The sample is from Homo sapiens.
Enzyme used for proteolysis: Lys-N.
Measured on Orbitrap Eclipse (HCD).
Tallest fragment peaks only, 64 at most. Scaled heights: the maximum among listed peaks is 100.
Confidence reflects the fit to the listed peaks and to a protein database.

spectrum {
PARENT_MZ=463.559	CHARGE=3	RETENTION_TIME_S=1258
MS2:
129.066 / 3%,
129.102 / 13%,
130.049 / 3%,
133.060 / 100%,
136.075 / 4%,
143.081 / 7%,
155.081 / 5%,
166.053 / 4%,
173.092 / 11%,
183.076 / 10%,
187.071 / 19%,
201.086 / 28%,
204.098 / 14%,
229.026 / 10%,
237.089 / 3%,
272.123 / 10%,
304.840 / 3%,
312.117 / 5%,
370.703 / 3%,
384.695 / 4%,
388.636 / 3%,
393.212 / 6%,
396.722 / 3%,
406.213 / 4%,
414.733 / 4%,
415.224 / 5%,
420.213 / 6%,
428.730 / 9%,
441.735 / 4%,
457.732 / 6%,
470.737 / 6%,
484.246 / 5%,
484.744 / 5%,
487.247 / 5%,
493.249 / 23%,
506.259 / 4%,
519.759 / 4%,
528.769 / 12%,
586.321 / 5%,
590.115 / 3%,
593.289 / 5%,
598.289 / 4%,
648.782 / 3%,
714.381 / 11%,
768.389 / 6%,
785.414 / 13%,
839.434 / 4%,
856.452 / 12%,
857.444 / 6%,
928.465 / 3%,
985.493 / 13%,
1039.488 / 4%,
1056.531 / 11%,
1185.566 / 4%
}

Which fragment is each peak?
129.10 b2^2
133.06 y1
143.08 int AA
173.09 int AE-CO
183.08 int AE-H2O
187.07 y2-NH3
201.09 int AE
204.10 y2
272.12 int AAE
384.70 b7-NH3^2
393.21 b7^2
420.21 b8-NH3^2
428.73 b8^2
484.25 b9-H2O^2
484.74 b9-H2O^2 M+1
487.25 b4
493.25 b9^2
519.76 b10-H2O^2
528.77 b10^2
586.32 b5
593.29 b11^2
714.38 b6
768.39 b7-NH3
785.41 b7
856.45 b8
985.49 b9
1056.53 b10
1185.57 b11

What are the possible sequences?
1. KKDDVQAAEAEAN	almost certain

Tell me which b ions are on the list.
b2, b4, b5, b6, b7, b8, b9, b10 and b11.

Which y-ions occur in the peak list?
y1 and y2.

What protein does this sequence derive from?
Neuromodulin (GAP43, P17677), residues 55 to 67.

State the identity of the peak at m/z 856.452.
m/z 856.452 = b8; the first 8 residues (KKDDVQAA), charge 1+.